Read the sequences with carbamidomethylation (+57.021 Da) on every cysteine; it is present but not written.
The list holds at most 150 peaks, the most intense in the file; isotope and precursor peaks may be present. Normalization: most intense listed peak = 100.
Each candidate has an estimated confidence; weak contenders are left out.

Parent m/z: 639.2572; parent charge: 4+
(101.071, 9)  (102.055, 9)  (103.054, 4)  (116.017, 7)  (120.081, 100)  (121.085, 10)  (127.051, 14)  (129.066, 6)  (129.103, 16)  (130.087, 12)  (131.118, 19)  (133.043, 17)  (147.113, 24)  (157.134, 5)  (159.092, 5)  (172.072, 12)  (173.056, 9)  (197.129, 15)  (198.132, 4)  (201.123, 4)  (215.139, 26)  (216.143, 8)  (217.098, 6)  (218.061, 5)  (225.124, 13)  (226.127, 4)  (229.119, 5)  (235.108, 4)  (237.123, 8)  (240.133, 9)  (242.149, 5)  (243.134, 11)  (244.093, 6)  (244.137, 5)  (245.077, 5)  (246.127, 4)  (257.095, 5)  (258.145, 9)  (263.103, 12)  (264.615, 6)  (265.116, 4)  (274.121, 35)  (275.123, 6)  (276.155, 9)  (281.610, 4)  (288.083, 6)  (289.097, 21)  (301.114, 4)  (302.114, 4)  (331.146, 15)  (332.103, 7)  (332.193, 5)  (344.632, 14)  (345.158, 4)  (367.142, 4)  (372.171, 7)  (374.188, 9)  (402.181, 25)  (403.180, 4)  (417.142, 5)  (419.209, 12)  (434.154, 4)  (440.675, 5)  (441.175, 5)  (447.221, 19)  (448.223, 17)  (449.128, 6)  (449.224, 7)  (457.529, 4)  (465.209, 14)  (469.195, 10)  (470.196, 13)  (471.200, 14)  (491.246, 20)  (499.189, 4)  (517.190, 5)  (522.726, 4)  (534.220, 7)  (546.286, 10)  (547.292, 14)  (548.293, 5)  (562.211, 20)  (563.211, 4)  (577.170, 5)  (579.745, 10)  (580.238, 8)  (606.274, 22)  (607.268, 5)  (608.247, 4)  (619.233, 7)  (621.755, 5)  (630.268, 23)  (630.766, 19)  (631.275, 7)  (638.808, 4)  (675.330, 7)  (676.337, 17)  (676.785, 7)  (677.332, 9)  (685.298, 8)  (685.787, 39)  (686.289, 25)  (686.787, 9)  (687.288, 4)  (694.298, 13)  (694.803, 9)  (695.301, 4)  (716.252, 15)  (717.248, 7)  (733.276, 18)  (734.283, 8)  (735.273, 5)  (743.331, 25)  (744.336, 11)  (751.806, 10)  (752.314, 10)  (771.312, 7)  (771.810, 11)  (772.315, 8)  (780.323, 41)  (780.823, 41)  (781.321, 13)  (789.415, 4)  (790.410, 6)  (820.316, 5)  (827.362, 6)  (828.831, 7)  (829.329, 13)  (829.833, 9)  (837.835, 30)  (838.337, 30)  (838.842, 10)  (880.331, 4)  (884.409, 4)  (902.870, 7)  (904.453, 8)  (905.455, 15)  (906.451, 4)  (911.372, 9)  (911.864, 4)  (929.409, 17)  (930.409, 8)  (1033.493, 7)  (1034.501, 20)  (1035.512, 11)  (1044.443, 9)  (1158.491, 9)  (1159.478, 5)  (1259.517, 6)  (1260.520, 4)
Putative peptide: LCGACGNFDGDQTNDWHDSQEK
Assignment confidence: 99%
Formula: C103H148N32O41S2
Backbone bonds with an ion: 19 of 21
Protein: IgGFc-binding protein (FCGBP, Q9Y6R7)
Taxon: Homo sapiens
Residues the ladder does not order: L1-C2, S19-Q20
What each peak is:
y1 +K 147.113
y2 +E 276.155
y4 +SQ 491.246
y4++ 246.127
y5 +D 606.274
y6 +H 743.331
y6++ 372.171
y7 +W 929.409
y7++ 465.209
y8 +D 1044.443
y8++ 522.726
y9 +N 1158.491
y9++ 579.745
y10++ +T 630.268
y11++ +Q 694.298
y12++ +D 751.806
y13++ +G 780.323
y14++ +D 837.835
y15++ +F 911.372
b2 +LC 274.121
b3 +G 331.146
b4 +A 402.181
b5 +C 562.211
b6 +G 619.233
b7 +N 733.276
y1-H2O 129.103
y1-NH3 130.087
y2-H2O 258.145
y4-H2O++ 237.123
y10-NH3++ 621.755
y11-H2O++ 685.298
y11-NH3++ 685.787
y13-H2O++ 771.312
y13-NH3++ 771.810
y14-H2O++ 828.831
y14-NH3++ 829.329
b7-NH3 716.252
a4 374.188
a5 534.220
internal GA 129.066
internal GN 172.072
internal DG 173.056
internal CG 218.061
internal FD-CO 235.108
internal DQ 244.093
internal FD 263.103
internal DGD 288.083
internal CGA 289.097
internal GDQ 301.114
internal DW 302.114
internal CGN 332.103
internal CGAC 449.128
imm(Q) 101.071
imm(E) 102.055
imm(F) 120.081
imm(C(cam)) 133.043
imm(W) 159.092
imm(F) isotope 121.085
b2 isotope 275.123
b4 isotope 403.180
b5 isotope 563.211
y10++ isotope 630.766
y11-NH3++ isotope 686.289
y11-NH3++ 2nd isotope 686.787
y11-NH3++ 3rd isotope 687.288
y11++ isotope 694.803
y11++ 2nd isotope 695.301
b7 isotope 734.283
y6 isotope 744.336
y12++ isotope 752.314
y13-NH3++ isotope 772.315
y13++ isotope 780.823
y13++ 2nd isotope 781.321
y14-NH3++ isotope 829.833
y14++ isotope 838.337
y14++ 2nd isotope 838.842
y7 isotope 930.409

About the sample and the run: Organism(s): Homo sapiens. Sample details: material: colorectal tissue, microdissected cells (FFPE); clinical group: adenoma. The enzyme used for digestion was trypsin. Fragmented using HCD.